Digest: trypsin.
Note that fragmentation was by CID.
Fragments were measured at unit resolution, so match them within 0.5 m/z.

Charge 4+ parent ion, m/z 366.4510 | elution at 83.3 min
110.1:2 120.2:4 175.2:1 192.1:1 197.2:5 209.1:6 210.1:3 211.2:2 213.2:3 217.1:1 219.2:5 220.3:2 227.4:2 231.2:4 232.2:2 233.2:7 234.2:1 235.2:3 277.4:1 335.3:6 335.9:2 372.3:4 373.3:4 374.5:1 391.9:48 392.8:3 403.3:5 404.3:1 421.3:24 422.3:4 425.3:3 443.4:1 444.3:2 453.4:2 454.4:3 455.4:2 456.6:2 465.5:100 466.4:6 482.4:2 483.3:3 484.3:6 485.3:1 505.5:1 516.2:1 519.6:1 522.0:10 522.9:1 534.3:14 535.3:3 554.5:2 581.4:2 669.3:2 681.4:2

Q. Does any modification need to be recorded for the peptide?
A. None to report.

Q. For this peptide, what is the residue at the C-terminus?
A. Arginine, written R.

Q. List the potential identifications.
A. PHSVLFIDEIHR (near certain)

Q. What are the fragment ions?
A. 120.2 (imm. F) | 235.2 (b(2)+) | 391.9 (y(6)++) | 403.3 (b(4)-H2O+) | 404.3 (b(4)-H2O+ isotope) | 421.3 (b(4)+) | 422.3 (b(4)+ isotope) | 425.3 (y(3)+) | 465.5 (y(7)++) | 522.0 (y(8)++) | 534.3 (b(5)+) | 535.3 (b(5)+ isotope) | 669.3 (y(5)+) | 681.4 (b(6)+)

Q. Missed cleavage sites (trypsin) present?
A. No missed cleavages.

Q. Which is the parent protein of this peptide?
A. Holliday junction branch migration complex subunit RuvB (ruvB, P61529, Bdellovibrio bacteriovorus), residues 103 to 114.

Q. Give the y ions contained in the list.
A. y3, y5, y6, y7 and y8.

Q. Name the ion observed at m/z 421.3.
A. m/z 421.3 is assigned as b(4)+, that is, the first 4 residues (PHSV), charge 1+.